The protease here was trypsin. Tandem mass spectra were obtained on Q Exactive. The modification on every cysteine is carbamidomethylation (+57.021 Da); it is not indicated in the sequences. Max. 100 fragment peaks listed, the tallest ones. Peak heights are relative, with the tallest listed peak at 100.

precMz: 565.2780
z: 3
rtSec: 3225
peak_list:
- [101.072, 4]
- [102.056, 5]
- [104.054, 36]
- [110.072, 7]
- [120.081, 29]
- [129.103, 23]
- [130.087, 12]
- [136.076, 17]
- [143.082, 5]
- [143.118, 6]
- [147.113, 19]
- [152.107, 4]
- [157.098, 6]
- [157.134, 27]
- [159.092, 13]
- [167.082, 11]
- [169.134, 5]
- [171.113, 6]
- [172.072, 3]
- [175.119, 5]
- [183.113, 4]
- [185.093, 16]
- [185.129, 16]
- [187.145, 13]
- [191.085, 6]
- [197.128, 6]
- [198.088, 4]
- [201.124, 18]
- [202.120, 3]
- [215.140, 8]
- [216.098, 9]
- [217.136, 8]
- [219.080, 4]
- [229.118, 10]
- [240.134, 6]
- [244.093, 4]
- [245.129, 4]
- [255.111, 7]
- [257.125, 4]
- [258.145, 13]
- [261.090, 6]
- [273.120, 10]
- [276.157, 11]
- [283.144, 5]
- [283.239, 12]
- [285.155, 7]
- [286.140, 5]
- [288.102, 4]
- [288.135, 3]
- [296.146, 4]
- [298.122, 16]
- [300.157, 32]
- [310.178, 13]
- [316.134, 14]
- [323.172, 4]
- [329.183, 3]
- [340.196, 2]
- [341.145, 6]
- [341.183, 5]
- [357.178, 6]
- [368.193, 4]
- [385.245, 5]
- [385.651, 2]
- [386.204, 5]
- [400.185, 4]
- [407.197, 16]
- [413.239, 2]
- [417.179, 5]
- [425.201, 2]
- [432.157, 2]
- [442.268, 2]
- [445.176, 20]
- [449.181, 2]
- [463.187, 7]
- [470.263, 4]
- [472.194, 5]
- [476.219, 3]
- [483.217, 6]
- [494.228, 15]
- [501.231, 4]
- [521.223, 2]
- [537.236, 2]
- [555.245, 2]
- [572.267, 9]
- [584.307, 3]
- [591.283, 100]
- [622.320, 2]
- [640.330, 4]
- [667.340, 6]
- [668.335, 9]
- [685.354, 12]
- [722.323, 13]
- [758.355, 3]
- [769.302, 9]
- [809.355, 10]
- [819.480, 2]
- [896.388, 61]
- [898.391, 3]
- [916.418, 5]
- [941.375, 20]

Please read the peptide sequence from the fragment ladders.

Precursor neutral mass is 1692.812 Da (m/z 565.2780, charge state 3+).

The y ladder begins at 19.018 (water plus a proton) and is read from the C-terminus:
y1 147.113: +128.095 = K
y2 276.157: +129.044 = E
y3 407.197: +131.040 = M
y4 494.228: +87.031 = S
y5 591.283: +97.055 = P
y6 722.323: +131.040 = M
y7 809.355: +87.032 = S
y8 896.388: +87.033 = S
Whole peptide (MH+) minus the last y ion: 797.43 = residues left unassigned

Reading from the N-terminal end, the b series starts at a proton (1.007):
b2 185.129: +184.122 = a gap that fits A + L/I (order open)
b3 300.157: +115.028 = D
b4 413.239: +113.082 = L/I
b5 470.263: +57.024 = G
b6 584.307: +114.044 = N
b7 685.354: +101.047 = T

Across the two ladders, b 685.354 to the complement of y 896.388: 113.08 = L/I

These steps get as far as {184.122}DLGNTLSSMPSMEK, leaving the gaps open. L is written for L/I.

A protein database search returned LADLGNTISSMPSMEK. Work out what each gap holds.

- LA: calculated 184.121, observed 184.122
Calculated mass 1692.806 Da; observed 1692.812 Da.

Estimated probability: 0.99
Marked peaks: y5 (591.28), y8 (896.39), immonium M (104.05), b3 (300.16), a2 (157.13), y1-H2O (129.10), int. PSME (445.18), y1 (147.11), int. IS (201.12), b2 (185.13), int. SMP-H2O (298.12), int. PS (185.09), y3 (407.20), y4 (494.23), int. SMP (316.13), y2-H2O (258.15), y6 (722.32), int. TI-CO (187.15), b7 (685.35), y1-NH3 (130.09), y2 (276.16), int. PS-H2O (167.08), int. GNT (273.12), int. DL (229.12), y7 (809.36), int. NT (216.10), int. TI (215.14), int. GNT-H2O (255.11), int. LGN (285.16), int. PS-CO (157.10), int. TI-H2O (197.13), int. LG (171.11), int. ME (261.09), int. LG-CO (143.12), int. SM-CO (191.09), int. ADLG (357.18), b7-H2O (667.34), a4 (385.25), immonium E (102.06), int. DLG (286.14), int. LGNT (386.20), b5 (470.26), int. NT-H2O (198.09), int. DLGN (400.19), int. SM (219.08), y5++ (296.15), int. IS-H2O (183.11), b6 (584.31), int. GN (172.07), y4-H2O (476.22), int. NTI (329.18), a5 (442.27), b4 (413.24)